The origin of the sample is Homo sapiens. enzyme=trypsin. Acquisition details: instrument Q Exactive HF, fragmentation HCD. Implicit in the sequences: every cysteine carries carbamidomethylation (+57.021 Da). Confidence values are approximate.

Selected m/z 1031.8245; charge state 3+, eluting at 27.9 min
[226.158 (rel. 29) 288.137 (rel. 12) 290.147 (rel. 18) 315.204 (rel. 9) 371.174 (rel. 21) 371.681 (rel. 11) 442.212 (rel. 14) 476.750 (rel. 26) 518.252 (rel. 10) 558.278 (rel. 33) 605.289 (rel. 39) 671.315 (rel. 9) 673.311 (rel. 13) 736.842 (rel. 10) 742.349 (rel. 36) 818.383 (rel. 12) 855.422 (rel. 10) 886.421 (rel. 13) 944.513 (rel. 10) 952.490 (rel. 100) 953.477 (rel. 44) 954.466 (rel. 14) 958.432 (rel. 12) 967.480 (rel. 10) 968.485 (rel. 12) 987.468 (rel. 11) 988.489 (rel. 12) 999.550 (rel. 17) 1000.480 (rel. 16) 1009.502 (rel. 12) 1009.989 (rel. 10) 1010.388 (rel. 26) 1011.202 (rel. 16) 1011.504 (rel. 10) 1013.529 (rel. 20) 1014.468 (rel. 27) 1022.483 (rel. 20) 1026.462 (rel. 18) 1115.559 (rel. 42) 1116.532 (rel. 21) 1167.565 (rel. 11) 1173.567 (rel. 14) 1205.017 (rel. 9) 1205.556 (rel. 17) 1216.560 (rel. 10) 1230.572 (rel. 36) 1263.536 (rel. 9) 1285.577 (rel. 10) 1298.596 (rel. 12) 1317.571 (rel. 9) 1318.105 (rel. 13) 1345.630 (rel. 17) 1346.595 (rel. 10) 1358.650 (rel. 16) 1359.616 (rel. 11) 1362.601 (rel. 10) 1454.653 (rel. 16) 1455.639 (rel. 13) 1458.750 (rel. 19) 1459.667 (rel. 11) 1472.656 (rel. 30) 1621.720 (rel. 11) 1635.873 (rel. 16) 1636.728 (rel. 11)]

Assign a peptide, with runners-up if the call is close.
WTTAPKPTM(ox)ADELYNQDYPIHSVEDR (almost certain, 99%)

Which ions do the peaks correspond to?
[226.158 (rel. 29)[internal PK] 288.137 (rel. 12)[b2] 290.147 (rel. 18)[y2] 315.204 (rel. 9)[none] 371.174 (rel. 21)[b3-H2O] 371.681 (rel. 11)[y6++] 442.212 (rel. 14)[b4-H2O] 476.750 (rel. 26)[y8++] 518.252 (rel. 10)[y4] 558.278 (rel. 33)[y9++] 605.289 (rel. 39)[y5] 671.315 (rel. 9)[y11-NH3++] 673.311 (rel. 13)[b12++] 736.842 (rel. 10)[y12++] 742.349 (rel. 36)[y6] 818.383 (rel. 12)[y13++] 855.422 (rel. 10)[y7] 886.421 (rel. 13)[none] 944.513 (rel. 10)[none] 952.490 (rel. 100)[y8] 953.477 (rel. 44)[none] 954.466 (rel. 14)[none] 958.432 (rel. 12)[none] 967.480 (rel. 10)[none] 968.485 (rel. 12)[none] 987.468 (rel. 11)[none] 988.489 (rel. 12)[none] 999.550 (rel. 17)[none] 1000.480 (rel. 16)[none] 1009.502 (rel. 12)[none] 1009.989 (rel. 10)[none] 1010.388 (rel. 26)[none] 1011.202 (rel. 16)[none] 1011.504 (rel. 10)[none] 1013.529 (rel. 20)[none] 1014.468 (rel. 27)[none] 1022.483 (rel. 20)[none] 1026.462 (rel. 18)[none] 1115.559 (rel. 42)[y9] 1116.532 (rel. 21)[none] 1167.565 (rel. 11)[none] 1173.567 (rel. 14)[none] 1205.017 (rel. 9)[y20++] 1205.556 (rel. 17)[none] 1216.560 (rel. 10)[b11] 1230.572 (rel. 36)[y10] 1263.536 (rel. 9)[none] 1285.577 (rel. 10)[none] 1298.596 (rel. 12)[none] 1317.571 (rel. 9)[none] 1318.105 (rel. 13)[none] 1345.630 (rel. 17)[b12] 1346.595 (rel. 10)[none] 1358.650 (rel. 16)[y11] 1359.616 (rel. 11)[none] 1362.601 (rel. 10)[none] 1454.653 (rel. 16)[y12-H2O] 1455.639 (rel. 13)[y12-NH3] 1458.750 (rel. 19)[none] 1459.667 (rel. 11)[none] 1472.656 (rel. 30)[y12] 1621.720 (rel. 11)[none] 1635.873 (rel. 16)[none] 1636.728 (rel. 11)[none]]

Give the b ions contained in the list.
b2, b11 and b12.

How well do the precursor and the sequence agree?
+10.7 ppm, based on a calculated m/z of 1031.8135.

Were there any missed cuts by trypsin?
It has none.

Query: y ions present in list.
y2, y4, y5, y6, y7, y8, y9, y10, y11, y12, y13 and y20.